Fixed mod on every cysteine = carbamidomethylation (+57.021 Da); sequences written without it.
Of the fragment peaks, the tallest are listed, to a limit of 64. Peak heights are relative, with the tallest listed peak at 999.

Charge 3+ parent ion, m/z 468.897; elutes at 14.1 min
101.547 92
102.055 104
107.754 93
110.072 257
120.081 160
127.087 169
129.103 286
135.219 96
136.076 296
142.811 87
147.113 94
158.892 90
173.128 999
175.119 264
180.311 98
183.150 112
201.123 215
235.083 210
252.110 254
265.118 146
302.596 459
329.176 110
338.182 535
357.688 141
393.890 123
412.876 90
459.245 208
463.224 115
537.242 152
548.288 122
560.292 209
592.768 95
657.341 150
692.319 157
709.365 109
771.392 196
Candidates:
  NHDIGPGGPTHFR, 0.99
Chemical formula: C61H89N21O18; Monoisotopic mass: 1403.6694 Da; Share of listed intensity explained: 34%; Bonds covered: 8 of 12; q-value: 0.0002; Protein: Sialidase domain-containing protein (ASPBRDRAFT_50009, A0A1L9UZ85); Taxon: Aspergillus brasiliensis; Residues the ladder does not order: N1-H2, D3-G5, H11-F12
Peak identities:
175.119 y1
110.072 Imm-H
252.110 b2
235.083 b2-NH3
560.292 y4
459.245 y3
771.392 y7
120.081 Imm-F
537.242 b5
657.341 y5
357.688 y6 2+
463.224 prec-NH3 3+
329.176 y5 2+

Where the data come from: Sample: Aspergillus brasiliensis CBS 101740. Experimental condition: strain: CBS 101740; material: conidia; treatment: untreated control; dose: 0 J/cm2. Protein cleavage by trypsin. The mass spectrometer was Q Exactive HF.